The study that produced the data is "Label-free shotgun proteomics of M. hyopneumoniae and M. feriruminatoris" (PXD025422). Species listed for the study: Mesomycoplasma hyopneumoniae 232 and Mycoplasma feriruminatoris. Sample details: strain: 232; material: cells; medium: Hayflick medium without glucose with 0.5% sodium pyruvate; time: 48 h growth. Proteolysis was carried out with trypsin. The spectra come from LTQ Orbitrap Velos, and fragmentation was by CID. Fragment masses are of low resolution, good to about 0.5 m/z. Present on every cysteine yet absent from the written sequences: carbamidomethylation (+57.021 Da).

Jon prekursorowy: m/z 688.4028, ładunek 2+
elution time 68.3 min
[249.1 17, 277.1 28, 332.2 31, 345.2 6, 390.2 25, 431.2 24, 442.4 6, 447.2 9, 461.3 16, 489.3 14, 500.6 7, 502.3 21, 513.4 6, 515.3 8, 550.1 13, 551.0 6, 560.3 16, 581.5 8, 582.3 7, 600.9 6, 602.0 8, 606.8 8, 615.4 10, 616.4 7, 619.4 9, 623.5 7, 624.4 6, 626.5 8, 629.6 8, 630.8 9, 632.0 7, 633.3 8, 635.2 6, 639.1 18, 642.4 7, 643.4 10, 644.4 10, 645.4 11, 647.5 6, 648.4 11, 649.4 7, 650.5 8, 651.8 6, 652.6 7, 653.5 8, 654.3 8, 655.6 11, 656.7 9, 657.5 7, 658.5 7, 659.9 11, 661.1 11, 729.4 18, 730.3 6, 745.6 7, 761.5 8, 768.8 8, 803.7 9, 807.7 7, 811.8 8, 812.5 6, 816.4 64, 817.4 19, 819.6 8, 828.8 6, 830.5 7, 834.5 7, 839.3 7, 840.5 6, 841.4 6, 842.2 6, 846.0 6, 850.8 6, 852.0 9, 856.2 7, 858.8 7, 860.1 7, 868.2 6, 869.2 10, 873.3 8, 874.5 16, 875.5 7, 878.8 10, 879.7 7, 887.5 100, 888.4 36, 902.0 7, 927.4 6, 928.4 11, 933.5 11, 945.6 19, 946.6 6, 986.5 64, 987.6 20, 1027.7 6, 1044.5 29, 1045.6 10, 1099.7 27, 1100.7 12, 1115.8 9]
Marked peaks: 249.1 [a2], 277.1 [b2], 332.2 [y3], 390.2 [b3], 431.2 [y4], 461.3 [a4], 489.3 [b4], 502.3 [y5], 560.3 [b5], 606.8 [y12^2], 615.4 [y6], 729.4 [y7], 730.3 [y7 M+1], 761.5 [b7], 816.4 [y8], 817.4 [y8 M+1], 874.5 [b8], 875.5 [b8 M+1], 887.5 [y9], 888.4 [y9 M+1], 928.4 [b9-NH3], 945.6 [b9], 946.6 [b9 M+1], 986.5 [y10], 987.6 [y10 M+1], 1044.5 [b10], 1045.6 [b10 M+1], 1099.7 [y11], 1100.7 [y11 M+1]
Candidate peptides:
1. YLIVASNIAVANK | 99%
Molecular formula: C63H106N16O18 | Theoretical neutral mass: 1374.7871 Da | Intensity explained: 55% | Bonds covered: 10 of 12 | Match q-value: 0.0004 | Protein: Thioredoxin domain-containing protein (mhp009, Q602E1) | Position in protein: 396-408 | Order not fixed by the main ion series: A11-K13